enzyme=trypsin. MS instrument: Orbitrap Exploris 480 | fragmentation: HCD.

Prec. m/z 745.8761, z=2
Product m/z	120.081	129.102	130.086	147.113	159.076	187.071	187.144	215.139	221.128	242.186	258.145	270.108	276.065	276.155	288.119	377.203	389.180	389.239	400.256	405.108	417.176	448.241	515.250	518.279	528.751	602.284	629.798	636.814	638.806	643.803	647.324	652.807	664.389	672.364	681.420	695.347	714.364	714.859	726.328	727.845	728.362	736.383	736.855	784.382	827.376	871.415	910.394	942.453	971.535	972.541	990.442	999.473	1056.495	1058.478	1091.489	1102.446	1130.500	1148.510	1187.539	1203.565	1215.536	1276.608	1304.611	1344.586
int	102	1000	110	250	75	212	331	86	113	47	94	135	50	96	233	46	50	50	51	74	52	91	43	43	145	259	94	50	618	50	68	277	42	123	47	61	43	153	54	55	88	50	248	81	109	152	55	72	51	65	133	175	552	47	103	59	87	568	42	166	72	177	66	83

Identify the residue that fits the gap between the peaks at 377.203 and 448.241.
A difference of 71.038 is observed; it matches alanine (A), residue mass 71.037.

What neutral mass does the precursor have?
The neutral mass is 1489.738 Da, from (m/z − 1.00728) × 2.

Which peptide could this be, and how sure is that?
- TLKGTYTYDATEK (very strong)

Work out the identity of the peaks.
147.11 = y1 | 276.16 = y2 | 377.20 = y3 | 448.24 = y4 | 726.33 = y6 | 827.38 = y7 | 990.44 = y8 | 1091.49 = y9 | 1148.51 = y10 | 1276.61 = y11 | 638.81 = y11^2+ | 695.35 = y12^2+ | 215.14 = b2 | 400.26 = b4 | 129.10 = y1-H2O | 130.09 = y1-NH3 | 258.15 = y2-H2O | 1130.50 = y10-H2O | 629.80 = y11-H2O^2+ | 187.14 = a2 | 270.11 = internal DAT-H2O | 288.12 = internal DAT